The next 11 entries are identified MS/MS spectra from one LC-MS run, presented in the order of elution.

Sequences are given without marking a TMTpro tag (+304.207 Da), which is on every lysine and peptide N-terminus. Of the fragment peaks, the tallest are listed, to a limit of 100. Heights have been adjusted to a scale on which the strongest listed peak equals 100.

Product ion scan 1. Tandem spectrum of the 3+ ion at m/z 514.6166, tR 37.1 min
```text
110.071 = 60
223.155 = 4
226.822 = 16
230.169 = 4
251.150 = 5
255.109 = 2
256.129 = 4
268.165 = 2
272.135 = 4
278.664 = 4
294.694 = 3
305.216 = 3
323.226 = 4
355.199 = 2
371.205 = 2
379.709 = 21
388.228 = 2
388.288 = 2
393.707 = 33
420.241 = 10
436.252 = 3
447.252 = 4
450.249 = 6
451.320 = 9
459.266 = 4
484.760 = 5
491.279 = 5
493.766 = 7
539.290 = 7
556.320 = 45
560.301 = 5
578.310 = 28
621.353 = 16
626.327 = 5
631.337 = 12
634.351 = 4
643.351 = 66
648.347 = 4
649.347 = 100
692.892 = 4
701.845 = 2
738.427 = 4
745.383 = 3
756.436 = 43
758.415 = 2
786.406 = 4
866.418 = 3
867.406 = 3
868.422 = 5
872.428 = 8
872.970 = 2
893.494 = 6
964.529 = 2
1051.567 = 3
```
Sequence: DASAHLSPAVNR (0.99)
Precursor error: -0.2 ppm; Backbone bonds with an ion: 9 of 11; Species: Bdellovibrio bacteriovorus
Matched peaks: 388.228 = y3 +VNR; 459.266 = y4 +A; 556.320 = y5 +P; 278.664 = y5++; 643.351 = y6 +S; 756.436 = y7 +L; 893.494 = y8 +H; 447.252 = y8++; 964.529 = y9 +A; 1051.567 = y10 +S; 420.241 = b1 +D; 491.279 = b2 +A; 578.310 = b3 +S; 649.347 = b4 +A; 786.406 = b5 +H; 393.707 = b5++; 450.249 = b6++ +L; 493.766 = b7++ +S; 272.135 = y2-NH3; 371.205 = y3-NH3; 539.290 = y5-NH3; 626.327 = y6-NH3; 738.427 = y7-H2O; 560.301 = b3-H2O; 631.337 = b4-H2O; 484.760 = b7-H2O++; 621.353 = a4; 758.415 = a5; 223.155 = int HL-CO; 251.150 = int HL; 256.129 = int SPA; 268.165 = int PAV; 355.199 = int SPAV; 110.071 = imm(H); 305.216 = whole tag

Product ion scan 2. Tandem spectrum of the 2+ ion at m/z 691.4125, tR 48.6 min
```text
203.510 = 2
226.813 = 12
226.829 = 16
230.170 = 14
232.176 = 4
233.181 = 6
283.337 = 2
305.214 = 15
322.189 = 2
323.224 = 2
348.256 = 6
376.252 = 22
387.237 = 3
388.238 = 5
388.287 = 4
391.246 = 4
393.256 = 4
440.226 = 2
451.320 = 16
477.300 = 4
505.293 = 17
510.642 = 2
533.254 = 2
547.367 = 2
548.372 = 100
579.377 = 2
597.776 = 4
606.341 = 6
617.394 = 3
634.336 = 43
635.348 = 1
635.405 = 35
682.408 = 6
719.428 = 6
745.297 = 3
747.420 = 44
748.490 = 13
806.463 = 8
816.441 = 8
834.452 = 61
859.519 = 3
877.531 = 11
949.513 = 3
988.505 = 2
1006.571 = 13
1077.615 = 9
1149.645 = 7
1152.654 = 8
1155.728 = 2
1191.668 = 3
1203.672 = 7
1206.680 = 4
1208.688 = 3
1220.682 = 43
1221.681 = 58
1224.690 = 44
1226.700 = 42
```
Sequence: AEELSPK (0.99)
Precursor error: -0.4 ppm; Backbone bonds with an ion: 6 of 6; Species: Bdellovibrio bacteriovorus
Matched peaks: 451.320 = y1 +K; 548.372 = y2 +P; 635.405 = y3 +S; 748.490 = y4 +L; 877.531 = y5 +E; 1006.571 = y6 +E; 376.252 = b1 +A; 505.293 = b2 +E; 634.336 = b3 +E; 747.420 = b4 +L; 834.452 = b5 +S; 617.394 = y3-H2O; 859.519 = y5-H2O; 816.441 = b5-H2O; 348.256 = a1; 477.300 = a2; 606.341 = a3; 719.428 = a4; 806.463 = a5; 682.408 = parent-H2O++; 305.214 = whole tag

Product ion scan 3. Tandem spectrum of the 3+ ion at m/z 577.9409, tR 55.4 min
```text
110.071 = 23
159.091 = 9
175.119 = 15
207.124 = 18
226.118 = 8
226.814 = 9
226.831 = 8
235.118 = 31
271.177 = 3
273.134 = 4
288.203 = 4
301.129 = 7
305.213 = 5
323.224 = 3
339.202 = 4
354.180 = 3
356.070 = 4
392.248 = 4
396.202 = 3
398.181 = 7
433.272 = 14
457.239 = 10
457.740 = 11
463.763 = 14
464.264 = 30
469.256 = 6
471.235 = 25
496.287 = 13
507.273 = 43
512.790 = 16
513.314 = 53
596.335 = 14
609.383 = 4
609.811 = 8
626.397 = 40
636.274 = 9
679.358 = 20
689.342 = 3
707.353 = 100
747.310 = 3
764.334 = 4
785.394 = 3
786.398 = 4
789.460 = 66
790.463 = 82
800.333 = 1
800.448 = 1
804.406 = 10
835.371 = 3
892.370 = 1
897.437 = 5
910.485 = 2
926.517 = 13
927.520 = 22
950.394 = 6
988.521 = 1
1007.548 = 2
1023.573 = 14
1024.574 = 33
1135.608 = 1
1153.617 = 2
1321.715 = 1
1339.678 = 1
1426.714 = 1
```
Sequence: QYWDAQNMTDR (0.90)
Precursor error: +0.1 ppm; Backbone bonds with an ion: 7 of 10; Species: Bdellovibrio bacteriovorus
Matched peaks: 175.119 = y1 +R; 636.274 = y5; 764.334 = y6 +Q; 835.371 = y7 +A; 950.394 = y8 +D; 433.272 = b1 +Q; 596.335 = b2 +Y; 897.437 = b4 +WD; 747.310 = y6-NH3; 159.091 = imm(W); 305.213 = whole tag
Further peaks fit a co-eluting peptide: SDAEPHYLPQLR [z=3] - 288.203 = y2; 507.273 = b2; 513.314 = y4; 626.397 = y5; 707.353 = b4; 789.460 = y6; 804.406 = b5; 926.517 = y7; 1023.573 = y8

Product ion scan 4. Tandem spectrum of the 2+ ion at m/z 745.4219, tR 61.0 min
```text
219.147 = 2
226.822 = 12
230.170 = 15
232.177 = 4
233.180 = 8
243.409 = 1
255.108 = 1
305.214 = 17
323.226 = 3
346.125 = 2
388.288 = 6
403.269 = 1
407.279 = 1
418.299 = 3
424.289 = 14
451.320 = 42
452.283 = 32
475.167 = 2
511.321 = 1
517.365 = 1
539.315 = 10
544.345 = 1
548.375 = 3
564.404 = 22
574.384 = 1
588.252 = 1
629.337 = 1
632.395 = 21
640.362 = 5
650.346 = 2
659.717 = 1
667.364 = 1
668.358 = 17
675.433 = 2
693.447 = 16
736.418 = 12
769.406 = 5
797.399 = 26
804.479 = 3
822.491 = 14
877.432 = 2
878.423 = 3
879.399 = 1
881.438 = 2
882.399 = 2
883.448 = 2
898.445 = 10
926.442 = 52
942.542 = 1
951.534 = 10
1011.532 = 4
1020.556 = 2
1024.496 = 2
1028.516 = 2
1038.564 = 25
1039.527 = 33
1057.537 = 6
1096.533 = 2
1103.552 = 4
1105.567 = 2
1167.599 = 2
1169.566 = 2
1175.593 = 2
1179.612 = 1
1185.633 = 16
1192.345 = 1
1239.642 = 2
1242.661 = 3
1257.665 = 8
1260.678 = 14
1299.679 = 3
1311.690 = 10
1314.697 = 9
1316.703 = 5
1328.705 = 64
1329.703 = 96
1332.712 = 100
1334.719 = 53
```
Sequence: FSEEELK (0.99)
Precursor error: -1.9 ppm; Backbone bonds with an ion: 6 of 6; Species: Bdellovibrio bacteriovorus
Matched peaks: 451.320 = y1 +K; 564.404 = y2 +L; 693.447 = y3 +E; 822.491 = y4 +E; 951.534 = y5 +E; 1038.564 = y6 +S; 452.283 = b1 +F; 539.315 = b2 +S; 668.358 = b3 +E; 797.399 = b4 +E; 926.442 = b5 +E; 1039.527 = b6 +L; 675.433 = y3-H2O; 804.479 = y4-H2O; 1020.556 = y6-H2O; 650.346 = b3-H2O; 424.289 = a1; 511.321 = a2; 640.362 = a3; 769.406 = a4; 898.445 = a5; 1011.532 = a6; 736.418 = parent-H2O++; 346.125 = int SEE; 475.167 = int SEEE; 305.214 = whole tag

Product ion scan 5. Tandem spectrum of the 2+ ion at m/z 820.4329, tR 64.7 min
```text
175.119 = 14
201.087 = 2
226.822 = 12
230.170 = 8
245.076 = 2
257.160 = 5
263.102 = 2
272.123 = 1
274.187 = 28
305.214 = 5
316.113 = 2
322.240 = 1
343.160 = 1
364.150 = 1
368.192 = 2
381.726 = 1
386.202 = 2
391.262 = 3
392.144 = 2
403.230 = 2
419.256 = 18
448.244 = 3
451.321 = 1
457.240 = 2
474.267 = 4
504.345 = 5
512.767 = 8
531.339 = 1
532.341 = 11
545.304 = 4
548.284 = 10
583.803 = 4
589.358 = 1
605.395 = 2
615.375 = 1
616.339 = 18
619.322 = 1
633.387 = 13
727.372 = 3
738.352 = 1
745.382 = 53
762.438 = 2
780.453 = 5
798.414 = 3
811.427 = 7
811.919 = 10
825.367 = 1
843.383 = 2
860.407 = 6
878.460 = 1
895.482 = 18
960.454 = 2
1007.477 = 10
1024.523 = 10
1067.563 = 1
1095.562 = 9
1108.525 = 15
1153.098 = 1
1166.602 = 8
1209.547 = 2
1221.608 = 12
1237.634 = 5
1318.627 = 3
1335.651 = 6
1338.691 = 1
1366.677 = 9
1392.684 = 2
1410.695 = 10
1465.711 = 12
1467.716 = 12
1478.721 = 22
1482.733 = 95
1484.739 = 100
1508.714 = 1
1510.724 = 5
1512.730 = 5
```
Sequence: NLTFDEAAAEVR (0.99)
Precursor error: -1.5 ppm; Backbone bonds with an ion: 11 of 11; Species: Bdellovibrio bacteriovorus
Matched peaks: 175.119 = y1 +R; 274.187 = y2 +V; 403.230 = y3 +E; 474.267 = y4 +A; 545.304 = y5 +A; 616.339 = y6 +A; 745.382 = y7 +E; 860.407 = y8 +D; 1007.477 = y9 +F; 1108.525 = y10 +T; 1221.608 = y11 +L; 419.256 = b1 +N; 532.341 = b2 +L; 633.387 = b3 +T; 780.453 = b4 +F; 895.482 = b5 +D; 1024.523 = b6 +E; 1095.562 = b7 +A; 1166.602 = b8 +A; 1237.634 = b9 +A; 1366.677 = b10 +E; 257.160 = y2-NH3; 386.202 = y3-NH3; 457.240 = y4-NH3; 727.372 = y7-H2O; 843.383 = y8-NH3; 615.375 = b3-H2O; 762.438 = b4-H2O; 878.460 = b5-NH3; 391.262 = a1; 504.345 = a2; 605.395 = a3; 1067.563 = a7; 1338.691 = a10; 811.427 = parent-H2O++; 811.919 = parent-NH3++; 201.087 = int EA; 245.076 = int DE; 263.102 = int FD; 272.123 = int EAA; 316.113 = int DEA; 343.160 = int EAAA; 364.150 = int TFD; 392.144 = int FDE; 305.214 = whole tag

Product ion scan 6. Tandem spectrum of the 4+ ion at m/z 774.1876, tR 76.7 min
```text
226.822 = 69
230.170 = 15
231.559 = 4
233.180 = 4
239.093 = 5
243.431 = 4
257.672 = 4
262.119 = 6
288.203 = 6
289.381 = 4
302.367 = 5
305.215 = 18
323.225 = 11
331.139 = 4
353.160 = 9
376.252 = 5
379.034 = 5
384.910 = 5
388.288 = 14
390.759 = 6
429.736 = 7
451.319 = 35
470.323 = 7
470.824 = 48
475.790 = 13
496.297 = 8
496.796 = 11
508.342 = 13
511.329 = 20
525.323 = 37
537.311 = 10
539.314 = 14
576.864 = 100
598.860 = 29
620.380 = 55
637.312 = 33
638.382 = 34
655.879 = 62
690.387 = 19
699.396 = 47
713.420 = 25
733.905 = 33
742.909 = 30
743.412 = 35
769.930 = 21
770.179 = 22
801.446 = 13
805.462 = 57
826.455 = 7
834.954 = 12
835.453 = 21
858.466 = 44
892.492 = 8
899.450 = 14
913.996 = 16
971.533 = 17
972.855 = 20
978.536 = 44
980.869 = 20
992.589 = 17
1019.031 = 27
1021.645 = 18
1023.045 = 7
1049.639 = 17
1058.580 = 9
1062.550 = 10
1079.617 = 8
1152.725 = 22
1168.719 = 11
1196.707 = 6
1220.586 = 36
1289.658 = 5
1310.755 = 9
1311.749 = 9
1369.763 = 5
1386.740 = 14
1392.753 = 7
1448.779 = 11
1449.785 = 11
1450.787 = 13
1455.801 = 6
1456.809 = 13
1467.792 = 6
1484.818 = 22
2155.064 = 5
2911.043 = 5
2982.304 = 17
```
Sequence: RITFAGVFNSSPSWSPDGKK (0.98)
Precursor error: -0.5 ppm; Backbone bonds with an ion: 11 of 19; Species: Bdellovibrio bacteriovorus
Matched peaks: 451.319 = y1 +K; 470.824 = y3++ +GK; 1152.725 = y5 +PD; 576.864 = y5++; 384.910 = y5+++; 620.380 = y6++ +S; 713.420 = y7++ +W; 805.462 = y9++ +PS; 537.311 = y9+++; 892.492 = y11++ +SS; 1023.045 = y13++ +FN; 475.790 = b6++; 1049.639 = b7 +V; 525.323 = b7++; 1196.707 = b8 +F; 598.860 = b8++; 1310.755 = b9 +N; 655.879 = b9++; 699.396 = b10++ +S; 1484.818 = b11 +S; 742.909 = b11++; 834.954 = b13++ +PS; 690.387 = b10-H2O++; 1467.792 = b11-NH3; 733.905 = b11-H2O++; 1021.645 = a7; 1168.719 = a8; 769.930 = parent-NH3++++; 262.119 = int FN; 305.215 = whole tag; 743.412 = b11++ iso1; 770.179 = parent-NH3++++ iso1; 835.453 = b13++ iso1; 1311.749 = b9 iso1

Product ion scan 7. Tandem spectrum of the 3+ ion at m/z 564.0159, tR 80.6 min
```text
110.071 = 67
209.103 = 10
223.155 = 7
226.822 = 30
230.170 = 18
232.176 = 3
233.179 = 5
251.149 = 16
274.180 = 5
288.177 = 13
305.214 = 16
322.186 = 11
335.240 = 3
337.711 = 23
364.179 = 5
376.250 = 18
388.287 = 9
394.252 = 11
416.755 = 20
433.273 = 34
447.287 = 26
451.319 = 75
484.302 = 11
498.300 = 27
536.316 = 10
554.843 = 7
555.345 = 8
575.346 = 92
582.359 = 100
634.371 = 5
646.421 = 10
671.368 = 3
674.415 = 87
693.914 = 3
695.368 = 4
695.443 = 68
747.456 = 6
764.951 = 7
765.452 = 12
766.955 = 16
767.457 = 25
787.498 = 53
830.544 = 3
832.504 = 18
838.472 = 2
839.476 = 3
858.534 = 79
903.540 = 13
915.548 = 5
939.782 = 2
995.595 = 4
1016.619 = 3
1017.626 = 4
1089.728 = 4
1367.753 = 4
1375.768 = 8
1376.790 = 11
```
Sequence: AAQVLAHLMK (0.99)
Precursor error: +0.1 ppm; Backbone bonds with an ion: 9 of 9; Species: Bdellovibrio bacteriovorus
Matched peaks: 451.319 = y1 +K; 582.359 = y2 +M; 695.443 = y3 +L; 832.504 = y4 +H; 416.755 = y4++; 903.540 = y5 +A; 1016.619 = y6 +L; 376.250 = b1 +A; 447.287 = b2 +A; 575.346 = b3 +Q; 674.415 = b4 +V; 787.498 = b5 +L; 858.534 = b6 +A; 995.595 = b7 +H; 498.300 = b7++; 554.843 = b8++ +L; 646.421 = a4; 830.544 = a6; 209.103 = int AH; 223.155 = int HL-CO; 251.149 = int HL; 322.186 = int LAH; 110.071 = imm(H); 305.214 = whole tag; 555.345 = b8++ iso1; 1017.626 = y6 iso1

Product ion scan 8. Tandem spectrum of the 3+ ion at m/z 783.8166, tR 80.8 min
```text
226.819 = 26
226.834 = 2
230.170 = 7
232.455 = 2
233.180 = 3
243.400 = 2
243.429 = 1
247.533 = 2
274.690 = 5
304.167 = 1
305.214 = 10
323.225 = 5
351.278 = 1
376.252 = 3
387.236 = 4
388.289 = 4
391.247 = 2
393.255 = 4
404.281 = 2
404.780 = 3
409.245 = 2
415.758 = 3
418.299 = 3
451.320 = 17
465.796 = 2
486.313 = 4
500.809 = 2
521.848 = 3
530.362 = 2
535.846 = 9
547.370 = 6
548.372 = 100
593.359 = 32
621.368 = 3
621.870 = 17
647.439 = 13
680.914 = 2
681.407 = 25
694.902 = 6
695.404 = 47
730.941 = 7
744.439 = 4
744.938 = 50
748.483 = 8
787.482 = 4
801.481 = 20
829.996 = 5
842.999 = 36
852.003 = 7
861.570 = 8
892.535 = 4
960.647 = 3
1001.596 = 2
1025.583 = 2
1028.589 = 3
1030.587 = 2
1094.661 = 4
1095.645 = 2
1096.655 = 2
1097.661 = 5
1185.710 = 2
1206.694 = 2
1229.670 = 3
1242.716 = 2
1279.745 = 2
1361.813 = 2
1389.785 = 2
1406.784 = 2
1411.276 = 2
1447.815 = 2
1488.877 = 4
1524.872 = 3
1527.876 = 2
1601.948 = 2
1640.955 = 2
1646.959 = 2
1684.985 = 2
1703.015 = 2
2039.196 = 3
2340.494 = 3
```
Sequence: AKYVDGFVLTVPK (0.99)
Precursor error: -0.4 ppm; Backbone bonds with an ion: 12 of 12; Species: Bdellovibrio bacteriovorus
Matched peaks: 451.320 = y1 +K; 548.372 = y2 +P; 274.690 = y2++; 647.439 = y3 +V; 748.483 = y4 +T; 861.570 = y5 +L; 960.647 = y6 +V; 1279.745 = y9 +DGF; 376.252 = b1 +A; 404.780 = b2++ +K; 486.313 = b3++ +Y; 535.846 = b4++ +V; 1185.710 = b5 +D; 593.359 = b5++; 621.870 = b6++ +G; 1389.785 = b7 +F; 695.404 = b7++; 1488.877 = b8 +V; 744.938 = b8++; 1601.948 = b9 +L; 801.481 = b9++; 1703.015 = b10 +T; 852.003 = b10++; 530.362 = y2-H2O; 1361.813 = y10-NH3; 680.914 = y10-H2O++; 681.407 = y10-NH3++; 1524.872 = y11-NH3; 1684.985 = b10-H2O; 842.999 = b10-H2O++; 892.535 = b11-H2O++; 304.167 = int GFV; 305.214 = whole tag

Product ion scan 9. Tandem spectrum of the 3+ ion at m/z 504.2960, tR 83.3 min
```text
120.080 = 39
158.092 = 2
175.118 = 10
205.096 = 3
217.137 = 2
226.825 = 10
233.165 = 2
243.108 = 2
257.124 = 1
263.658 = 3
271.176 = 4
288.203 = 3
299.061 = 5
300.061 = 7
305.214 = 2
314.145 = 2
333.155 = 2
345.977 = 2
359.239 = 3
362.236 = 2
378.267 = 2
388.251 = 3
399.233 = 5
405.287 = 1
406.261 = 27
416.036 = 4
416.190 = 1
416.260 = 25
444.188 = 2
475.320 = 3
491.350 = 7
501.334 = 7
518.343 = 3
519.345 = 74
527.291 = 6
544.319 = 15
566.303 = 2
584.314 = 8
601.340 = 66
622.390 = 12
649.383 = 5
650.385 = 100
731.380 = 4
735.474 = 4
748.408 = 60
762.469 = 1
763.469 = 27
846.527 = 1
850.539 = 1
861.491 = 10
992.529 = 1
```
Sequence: TLMIFGQGALR (0.99)
Precursor error: -0.0 ppm; Backbone bonds with an ion: 10 of 10; Species: Bdellovibrio bacteriovorus
Matched peaks: 175.118 = y1 +R; 288.203 = y2 +L; 359.239 = y3 +A; 416.260 = y4 +G; 544.319 = y5 +Q; 601.340 = y6 +G; 748.408 = y7 +F; 861.491 = y8 +I; 992.529 = y9 +M; 406.261 = b1 +T; 519.345 = b2 +L; 650.385 = b3 +M; 763.469 = b4 +I; 158.092 = y1-NH3; 271.176 = y2-NH3; 399.233 = y4-NH3; 527.291 = y5-NH3; 584.314 = y6-NH3; 731.380 = y7-NH3; 501.334 = b2-H2O; 378.267 = a1; 491.350 = a2; 622.390 = a3; 735.474 = a4; 205.096 = int FG; 243.108 = int GQG; 257.124 = int QGA; 314.145 = int GQGA; 333.155 = int FGQ; 120.080 = imm(F); 305.214 = whole tag

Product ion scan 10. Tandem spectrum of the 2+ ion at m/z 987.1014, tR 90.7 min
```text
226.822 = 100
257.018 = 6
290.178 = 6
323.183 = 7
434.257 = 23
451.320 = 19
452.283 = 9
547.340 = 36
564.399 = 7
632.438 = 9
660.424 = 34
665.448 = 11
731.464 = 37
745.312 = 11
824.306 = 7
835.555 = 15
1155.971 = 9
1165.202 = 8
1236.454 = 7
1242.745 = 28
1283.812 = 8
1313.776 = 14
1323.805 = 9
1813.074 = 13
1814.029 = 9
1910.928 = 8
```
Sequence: ELIAPYFGLTLK (0.99)
Precursor error: -0.6 ppm; Backbone bonds with an ion: 8 of 11; Species: Bdellovibrio bacteriovorus
Matched peaks: 451.320 = y1 +K; 564.399 = y2 +L; 665.448 = y3 +T; 835.555 = y5 +GL; 1242.745 = y8 +PYF; 1313.776 = y9 +A; 434.257 = b1 +E; 547.340 = b2 +L; 660.424 = b3 +I; 731.464 = b4 +A

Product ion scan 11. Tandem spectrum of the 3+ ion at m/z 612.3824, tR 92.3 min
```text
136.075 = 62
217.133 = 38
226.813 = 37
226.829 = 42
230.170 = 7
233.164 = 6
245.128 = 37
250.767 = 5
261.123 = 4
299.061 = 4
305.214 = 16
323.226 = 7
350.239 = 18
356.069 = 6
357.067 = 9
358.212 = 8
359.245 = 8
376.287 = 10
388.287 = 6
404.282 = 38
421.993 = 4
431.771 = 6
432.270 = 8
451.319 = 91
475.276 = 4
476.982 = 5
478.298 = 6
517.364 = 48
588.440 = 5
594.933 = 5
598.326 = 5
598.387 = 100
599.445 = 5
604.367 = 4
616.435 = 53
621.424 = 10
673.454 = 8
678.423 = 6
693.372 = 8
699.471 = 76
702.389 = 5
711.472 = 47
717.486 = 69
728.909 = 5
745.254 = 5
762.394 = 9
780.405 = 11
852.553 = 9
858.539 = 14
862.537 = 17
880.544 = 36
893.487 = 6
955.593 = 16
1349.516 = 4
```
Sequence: VLVTYPFLFK (0.99)
Precursor error: -0.0 ppm; Backbone bonds with an ion: 9 of 9; Species: Bdellovibrio bacteriovorus
Matched peaks: 451.319 = y1 +K; 598.387 = y2 +F; 711.472 = y3 +L; 858.539 = y4 +F; 955.593 = y5 +P; 478.298 = y5++; 404.282 = b1 +V; 517.364 = b2 +L; 616.435 = b3 +V; 717.486 = b4 +T; 880.544 = b5 +Y; 699.471 = b4-H2O; 862.537 = b5-H2O; 376.287 = a1; 588.440 = a3; 852.553 = a5; 217.133 = int PF-CO; 245.128 = int PF; 261.123 = int YP; 358.212 = int PFL; 136.075 = imm(Y); 305.214 = whole tag

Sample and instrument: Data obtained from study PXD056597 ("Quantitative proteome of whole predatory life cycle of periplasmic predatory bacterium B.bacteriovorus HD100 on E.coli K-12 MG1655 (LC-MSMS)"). The sample material stems from Bdellovibrio bacteriovorus HD100. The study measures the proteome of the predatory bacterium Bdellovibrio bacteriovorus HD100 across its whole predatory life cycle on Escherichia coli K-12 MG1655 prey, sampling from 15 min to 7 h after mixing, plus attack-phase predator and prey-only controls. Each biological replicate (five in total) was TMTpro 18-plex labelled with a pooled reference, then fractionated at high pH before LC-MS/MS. Conditions of this sample: strain: HD100 and K-12 MG1655; material: cell pellet; genotype: wild type; medium: Ca/HEPES buffer. The proteins were cleaved with trypsin. Mass spectrometer used: Orbitrap Fusion Lumos.